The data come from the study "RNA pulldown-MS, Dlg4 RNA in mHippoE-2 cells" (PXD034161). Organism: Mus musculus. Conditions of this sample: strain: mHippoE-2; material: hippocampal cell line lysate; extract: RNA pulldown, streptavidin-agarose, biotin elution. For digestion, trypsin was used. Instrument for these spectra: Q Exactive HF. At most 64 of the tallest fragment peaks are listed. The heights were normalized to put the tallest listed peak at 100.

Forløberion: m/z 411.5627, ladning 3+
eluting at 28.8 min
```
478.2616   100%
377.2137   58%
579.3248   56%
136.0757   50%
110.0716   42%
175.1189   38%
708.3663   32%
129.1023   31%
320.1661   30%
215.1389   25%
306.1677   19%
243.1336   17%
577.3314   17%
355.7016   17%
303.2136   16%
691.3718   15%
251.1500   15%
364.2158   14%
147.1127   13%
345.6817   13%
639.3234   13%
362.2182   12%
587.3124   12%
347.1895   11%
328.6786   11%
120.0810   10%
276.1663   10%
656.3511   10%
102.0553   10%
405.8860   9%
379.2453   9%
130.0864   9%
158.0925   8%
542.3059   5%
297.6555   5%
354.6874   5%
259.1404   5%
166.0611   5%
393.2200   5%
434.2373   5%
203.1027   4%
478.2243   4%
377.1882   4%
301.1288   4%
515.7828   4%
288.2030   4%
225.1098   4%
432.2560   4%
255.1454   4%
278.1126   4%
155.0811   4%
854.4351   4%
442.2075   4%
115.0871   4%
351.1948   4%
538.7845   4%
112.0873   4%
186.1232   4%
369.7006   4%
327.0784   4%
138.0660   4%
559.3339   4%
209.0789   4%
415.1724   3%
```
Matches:
- KLHYNVTTTR, probability 99%
Chemical formula: C54H89N17O16 | Calculated monoisotopic mass: 1231.6673 Da | Cleavages seen: 7 of 9 | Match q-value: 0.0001 | From protein: Maternal embryonic leucine zipper kinase (Melk, Q61846) | Species: Mus musculus | Precursor neutral mass: 1231.666 Da | Order not shown by the fragments: K1-H3
Annotated peaks: 478.2616 y4 | 377.2137 y3 | 136.0757 Imm-Y | 110.0716 Imm-H | 175.1189 y1 | 320.1661 b5-17^2+ | 577.3314 y5 | 691.3718 y6 | 251.1500 internal-LH | 639.3234 b5-17 | 362.2182 b3-17 | 328.6786 b5^2+ | 276.1663 y2 | 656.3511 b5 | 405.8860 precursor-17^3+ | 379.2453 b3 | 158.0925 y1-17 | 542.3059 b4 | 259.1404 y2-17 | 203.1027 internal-TT | 301.1288 internal-HY | 278.1126 internal-YN | 854.4351 y7 | 112.0873 Imm-R-17 | 369.7006 b6-17^2+ | 415.1724 internal-HYN